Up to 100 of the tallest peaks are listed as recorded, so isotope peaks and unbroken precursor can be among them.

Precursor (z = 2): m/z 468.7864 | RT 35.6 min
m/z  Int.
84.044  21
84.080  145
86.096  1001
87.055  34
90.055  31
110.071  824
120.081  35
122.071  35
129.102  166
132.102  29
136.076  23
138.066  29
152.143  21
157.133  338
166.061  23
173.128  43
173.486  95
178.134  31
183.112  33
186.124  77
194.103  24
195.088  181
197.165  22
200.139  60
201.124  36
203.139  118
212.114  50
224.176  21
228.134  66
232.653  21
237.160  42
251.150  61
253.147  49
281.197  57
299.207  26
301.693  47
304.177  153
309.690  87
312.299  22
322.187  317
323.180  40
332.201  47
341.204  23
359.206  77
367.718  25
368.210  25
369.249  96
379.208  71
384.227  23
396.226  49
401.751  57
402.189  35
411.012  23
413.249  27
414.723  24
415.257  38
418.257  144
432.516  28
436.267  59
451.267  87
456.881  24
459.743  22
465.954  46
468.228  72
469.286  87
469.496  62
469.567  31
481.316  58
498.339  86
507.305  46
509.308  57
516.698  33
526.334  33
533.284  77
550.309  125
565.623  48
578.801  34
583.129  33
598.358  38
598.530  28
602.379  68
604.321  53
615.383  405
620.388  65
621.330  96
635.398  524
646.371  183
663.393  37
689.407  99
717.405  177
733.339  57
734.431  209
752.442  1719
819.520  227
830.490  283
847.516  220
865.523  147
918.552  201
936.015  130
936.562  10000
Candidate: ALHGKLNLA
Estimated confidence: almost certain
Alternative assignments: none
Mods: none; Elemental formula: C42H73N13O11; Theoretical neutral mass: 935.5553 Da; Share of listed intensity explained: 79%; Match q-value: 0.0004; From protein: Lysine-specific demethylase hairless (HR, O43593); Position in protein: 964-972; Organism: Homo sapiens
Peak identities: 90.06 [y1]; 203.14 [y2]; 615.38 [y6]; 752.44 [y7]; 865.52 [y8]; 322.19 [b3]; 379.21 [b4]; 507.31 [b5]; 620.39 [b6]; 734.43 [b7]; 367.72 [b7++]; 847.52 [b8]; 598.36 [y6-NH3]; 368.21 [y7-NH3++]; 304.18 [b3-H2O]; 602.38 [b6-H2O]; 301.69 [b6-H2O++]; 717.41 [b7-NH3]; 359.21 [b7-NH3++]; 830.49 [b8-NH3]; 415.26 [b8-H2O++]; 157.13 [a2]; 819.52 [a8]; 936.56 [prec]; 299.21 [internal GKL]; 323.18 [internal HGK]; 413.25 [internal GKLN]; 436.27 [internal LHGK]; 84.08 [K-NH3 immonium]; 86.10 [L/I immonium]; 87.06 [N immonium]; 110.07 [H immonium]

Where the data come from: Source species: Homo sapiens. Conditions of this sample: run type: fraction series; strain: SK-N-MC expressing HLA-A*02:01; material: cells; health: Ewing sarcoma; treatment: untreated; extract: HLA class I peptides (bb7.2 immunoprecipitation); fraction: 6. Protease treatment was omitted before the peptides were measured. The instrument in this experiment was Orbitrap Fusion.